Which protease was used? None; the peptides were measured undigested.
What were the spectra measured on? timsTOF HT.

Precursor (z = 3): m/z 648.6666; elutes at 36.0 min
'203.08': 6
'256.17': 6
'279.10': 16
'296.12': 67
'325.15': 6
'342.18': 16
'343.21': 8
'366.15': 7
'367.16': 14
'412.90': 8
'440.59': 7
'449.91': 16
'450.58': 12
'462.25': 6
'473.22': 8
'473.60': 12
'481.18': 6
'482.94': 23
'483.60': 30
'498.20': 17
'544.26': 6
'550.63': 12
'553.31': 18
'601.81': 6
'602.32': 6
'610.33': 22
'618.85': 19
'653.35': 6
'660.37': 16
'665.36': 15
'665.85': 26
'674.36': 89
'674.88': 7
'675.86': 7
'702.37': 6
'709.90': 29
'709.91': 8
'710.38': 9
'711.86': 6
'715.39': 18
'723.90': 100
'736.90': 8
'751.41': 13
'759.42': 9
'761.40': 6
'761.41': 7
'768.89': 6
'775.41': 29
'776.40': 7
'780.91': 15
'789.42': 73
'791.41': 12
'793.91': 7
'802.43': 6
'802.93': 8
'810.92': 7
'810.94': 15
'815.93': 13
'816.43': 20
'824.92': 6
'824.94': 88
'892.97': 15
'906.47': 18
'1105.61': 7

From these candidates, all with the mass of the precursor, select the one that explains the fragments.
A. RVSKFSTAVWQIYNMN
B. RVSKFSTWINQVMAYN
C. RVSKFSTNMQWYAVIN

Candidate B: RVSKFSTWINQVMAYN.

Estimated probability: 99%
Annotated peaks:
723.90  b12++
674.36  b11++
824.94  b14++
789.42  b13++
296.12  y2
665.85  b11-NH3++
610.33  b10++
816.43  b14-NH3++
906.47  b15++
715.39  b12-NH3++
553.31  b9++
498.20  y4
279.10  y2-NH3
342.18  NQV internal
665.36  b11-H2O++
780.91  b13-NH3++
367.16  y3
815.93  b14-H2O++
343.21  b3
473.22  NQVM internal
1105.61  b9
366.15  MAY internal
203.08  MA internal
256.17  b2
481.18  y4-NH3
601.81  b10-NH3++